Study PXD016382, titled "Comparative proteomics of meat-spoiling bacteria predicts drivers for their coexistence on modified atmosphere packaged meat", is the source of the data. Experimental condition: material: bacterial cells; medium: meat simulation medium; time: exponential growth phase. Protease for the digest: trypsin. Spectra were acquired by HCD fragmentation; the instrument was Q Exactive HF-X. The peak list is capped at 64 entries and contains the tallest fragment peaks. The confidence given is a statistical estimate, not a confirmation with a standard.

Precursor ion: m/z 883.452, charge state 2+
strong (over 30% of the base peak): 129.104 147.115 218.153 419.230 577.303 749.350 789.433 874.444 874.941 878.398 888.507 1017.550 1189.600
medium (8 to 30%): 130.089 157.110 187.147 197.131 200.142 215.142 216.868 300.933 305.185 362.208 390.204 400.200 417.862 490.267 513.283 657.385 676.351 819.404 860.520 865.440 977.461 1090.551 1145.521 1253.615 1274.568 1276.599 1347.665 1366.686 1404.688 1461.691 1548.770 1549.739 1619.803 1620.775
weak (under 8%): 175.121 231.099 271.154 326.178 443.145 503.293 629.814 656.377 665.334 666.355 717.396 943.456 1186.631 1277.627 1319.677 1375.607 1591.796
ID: RNEIYLVEGDSAGGSAK
Confidence: 0.99
Next best: nothing close
Modifications: none | Chemical formula: C74H120N22O28 | Theoretical neutral mass: 1764.8642 Da | Intensity explained: 75% | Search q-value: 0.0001
Identified fragments: y1 = 147.115, y2 = 218.153, y3 = 305.185, y4 = 362.208, y5 = 419.230, y6 = 490.267, y7 = 577.303, y9 = 749.350, y10 = 878.398, y11 = 977.461, y12 = 1090.551, y13 = 1253.615, y14 = 1366.686, b2 = 271.154, b3 = 400.200, b4 = 513.283, b5 = 676.351, b6 = 789.433, b7 = 888.507, b8 = 1017.550, b10 = 1189.600, b12 = 1347.665, b13 = 1404.688, b14 = 1461.691, b15 = 1548.770, b16 = 1619.803, y1-H2O = 129.104, y1-NH3 = 130.089, y2-H2O = 200.142, y16-H2O = 1591.796, b11-H2O^2+ = 629.814, b12-H2O^2+ = 665.334, a12 = 1319.677, parent-H2O^2+ = 874.444, parent-NH3^2+ = 874.941